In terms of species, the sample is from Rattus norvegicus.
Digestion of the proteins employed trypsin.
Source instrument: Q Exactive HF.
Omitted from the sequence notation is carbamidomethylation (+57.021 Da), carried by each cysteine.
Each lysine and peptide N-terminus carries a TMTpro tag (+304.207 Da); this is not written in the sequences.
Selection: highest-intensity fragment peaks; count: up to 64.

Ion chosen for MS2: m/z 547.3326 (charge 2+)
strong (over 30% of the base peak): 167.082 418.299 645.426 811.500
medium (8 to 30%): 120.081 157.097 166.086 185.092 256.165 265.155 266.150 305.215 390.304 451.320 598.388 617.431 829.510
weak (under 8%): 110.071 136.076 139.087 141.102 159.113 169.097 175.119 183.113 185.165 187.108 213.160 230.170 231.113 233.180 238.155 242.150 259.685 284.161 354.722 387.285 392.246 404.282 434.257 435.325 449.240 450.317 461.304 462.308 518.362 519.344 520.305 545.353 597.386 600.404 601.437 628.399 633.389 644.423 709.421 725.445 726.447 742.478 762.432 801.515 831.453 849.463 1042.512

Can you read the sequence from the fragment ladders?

The 2+ precursor ion, m/z 547.3326, has neutral mass 1092.651 Da.

y series, C-terminal residue first, counted from water plus a proton (19.018):
y1 166.086: +147.068 = F
y2 265.155: +99.069 = V
y4 449.240: +184.085 = a gap, perhaps P + S
Remaining mass between the last y ion and MH+: 644.42 = an unassigned stretch

b ions in order from the N-terminus, measured from a proton (1.007):
b1 418.299: +417.292 = L/I with the terminal +304.21
b3 645.426: +227.127 = a gap, perhaps A + R, or L/I + N, or Q + V
b4 742.478: +97.052 = P
b5 829.510: +87.032 = S
Remainder from the last b ion to MH+ minus water: 246.14 = a gap, perhaps F + V

Combined: L(227.127 Da)PSVF. These steps give only the mass of each gap. Mass does not tell L from I, so L stands for either.

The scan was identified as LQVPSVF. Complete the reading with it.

- QV: calculated 227.127, observed 227.127
Peptide mass: 1092.650 Da (calculated).

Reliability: 0.90
What each peak is: [(120.081, "immonium F"), (157.097, "int PS-CO"), (159.113, "int SV-CO"), (166.086, "y1+"), (167.082, "int PS-H2O"), (169.097, "int SV-H2O"), (185.092, "int PS"), (187.108, "int SV"), (265.155, "y2+"), (266.150, "int VPS-H2O"), (284.161, "int VPS"), (305.215, "intact tag"), (390.304, "a1+"), (418.299, "b1+"), (449.240, "y4+"), (518.362, "a2+"), (617.431, "a3+"), (628.399, "b3-NH3+"), (645.426, "b3+"), (725.445, "b4-NH3+"), (742.478, "b4+"), (801.515, "a5+"), (811.500, "b5-H2O+"), (829.510, "b5+")]